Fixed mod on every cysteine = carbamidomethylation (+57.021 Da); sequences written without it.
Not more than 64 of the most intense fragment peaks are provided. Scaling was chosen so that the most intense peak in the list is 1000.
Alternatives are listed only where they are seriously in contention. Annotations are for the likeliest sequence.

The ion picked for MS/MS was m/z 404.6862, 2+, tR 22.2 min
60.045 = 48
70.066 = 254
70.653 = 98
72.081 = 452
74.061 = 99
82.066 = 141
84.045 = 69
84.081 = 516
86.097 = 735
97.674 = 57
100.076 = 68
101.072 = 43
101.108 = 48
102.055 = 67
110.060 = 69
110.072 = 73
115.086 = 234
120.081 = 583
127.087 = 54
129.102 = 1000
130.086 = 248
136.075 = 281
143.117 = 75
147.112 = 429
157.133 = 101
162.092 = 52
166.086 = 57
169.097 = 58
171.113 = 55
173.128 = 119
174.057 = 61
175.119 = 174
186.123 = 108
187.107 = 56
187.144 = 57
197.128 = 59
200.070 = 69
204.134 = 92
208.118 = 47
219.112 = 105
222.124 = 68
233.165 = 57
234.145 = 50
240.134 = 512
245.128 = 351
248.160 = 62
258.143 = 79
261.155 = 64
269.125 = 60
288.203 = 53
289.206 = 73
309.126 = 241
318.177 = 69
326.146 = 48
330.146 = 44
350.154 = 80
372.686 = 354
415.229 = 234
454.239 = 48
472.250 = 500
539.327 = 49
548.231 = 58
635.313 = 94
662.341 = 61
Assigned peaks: 70.066 (imm P) | 84.081 (imm K-NH3) | 101.108 (imm K) | 129.102 (y1-H2O) | 130.086 (y1-NH3) | 136.075 (imm Y) | 147.112 (y1) | 174.057 (b1) | 186.123 (y2-H2O) | 187.107 (y2-NH3) | 204.134 (y2) | 208.118 (y5^2) | 261.155 (y3) | 269.125 (int. GPGG) | 309.126 (a2) | 318.177 (y4) | 330.146 (b3-CH4SO) | 372.686 (p-CH4SO^2) | 415.229 (y5) | 472.250 (y6) | 635.313 (y7)
Call: (+26)-M(ox)YGPGGGK [0.90]
Monoisotopic mass: 807.3585 Da; Error: -0.8 ppm; Share of listed intensity explained: 46%; Bond coverage: 7 of 7; Order taken from the database: none

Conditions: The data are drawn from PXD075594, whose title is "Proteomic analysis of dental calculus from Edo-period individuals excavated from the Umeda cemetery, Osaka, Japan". This sample is of Homo sapiens origin. Experimental condition: material: dental calculus (archaeological). The digesting enzyme was trypsin. Peptides were fragmented with HCD and the spectra were recorded on Q Exactive Plus.